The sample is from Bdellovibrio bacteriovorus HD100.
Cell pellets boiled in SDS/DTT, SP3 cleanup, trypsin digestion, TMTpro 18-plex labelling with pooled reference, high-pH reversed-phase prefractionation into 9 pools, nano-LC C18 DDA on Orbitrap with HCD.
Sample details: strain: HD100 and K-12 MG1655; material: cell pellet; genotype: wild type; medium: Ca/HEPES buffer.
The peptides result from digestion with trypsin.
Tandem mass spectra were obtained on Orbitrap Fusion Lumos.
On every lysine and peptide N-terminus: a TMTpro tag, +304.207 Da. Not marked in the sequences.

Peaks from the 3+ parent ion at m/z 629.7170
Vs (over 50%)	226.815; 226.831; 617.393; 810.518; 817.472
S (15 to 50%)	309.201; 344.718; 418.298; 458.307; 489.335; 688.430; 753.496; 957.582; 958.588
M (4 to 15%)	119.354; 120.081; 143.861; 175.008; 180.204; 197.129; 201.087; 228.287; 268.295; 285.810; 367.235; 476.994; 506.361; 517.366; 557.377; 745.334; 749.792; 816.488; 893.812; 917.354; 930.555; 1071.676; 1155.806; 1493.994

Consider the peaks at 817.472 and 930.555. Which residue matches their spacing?
They sit 113.083 apart, and that matches leucine or isoleucine (L/I) (residue mass 113.084).

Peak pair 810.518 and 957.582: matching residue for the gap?
A gap of 147.064 fits phenylalanine (F), residue mass 147.068.

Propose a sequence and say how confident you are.
LAQAEIFGPVVAVIR, secure, 99%

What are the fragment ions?
imm F (120.081) | internal-PV (197.129) | internal-AE (201.087) | internal-PVVA (367.235) | b1 (418.298) | y4 (458.307) | b2 (489.335) | y5 (557.377) | b3 (617.393) | b4 (688.430) | y7 (753.496) | y8 (810.518) | b5 (817.472) | b6 (930.555) | y9 (957.582) | y9 iso1 (958.588)

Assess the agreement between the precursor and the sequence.
The computed m/z is 629.7177; the error is therefore -1.2 ppm.